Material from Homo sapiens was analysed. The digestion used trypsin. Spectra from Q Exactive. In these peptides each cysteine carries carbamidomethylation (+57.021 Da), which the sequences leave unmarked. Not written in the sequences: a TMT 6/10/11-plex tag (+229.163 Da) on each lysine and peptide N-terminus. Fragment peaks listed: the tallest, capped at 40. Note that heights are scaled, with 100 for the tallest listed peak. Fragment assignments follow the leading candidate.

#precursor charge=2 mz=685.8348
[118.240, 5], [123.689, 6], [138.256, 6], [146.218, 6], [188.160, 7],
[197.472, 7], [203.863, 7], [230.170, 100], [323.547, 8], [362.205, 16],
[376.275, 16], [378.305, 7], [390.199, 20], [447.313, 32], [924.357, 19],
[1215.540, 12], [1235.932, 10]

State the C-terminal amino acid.
K, lysine.

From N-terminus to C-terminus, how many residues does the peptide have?
Residues: 7.

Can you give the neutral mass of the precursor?
It comes to 1369.655 Da, via (m/z − 1.00728) × 2.

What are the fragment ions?
y1 +K = 376.275; y2 +A = 447.313; b1 +C = 390.199; b5 = 924.357; a1 = 362.205; intact tag = 230.170

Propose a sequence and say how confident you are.
CMQCDAK
Reliability: 95%

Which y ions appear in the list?
y1 and y2.

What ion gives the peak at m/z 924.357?
m/z: 924.357 | Ion: b5 | Description: the first 5 residues (CMQCD), charge 1+

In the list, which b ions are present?
b1 and b5.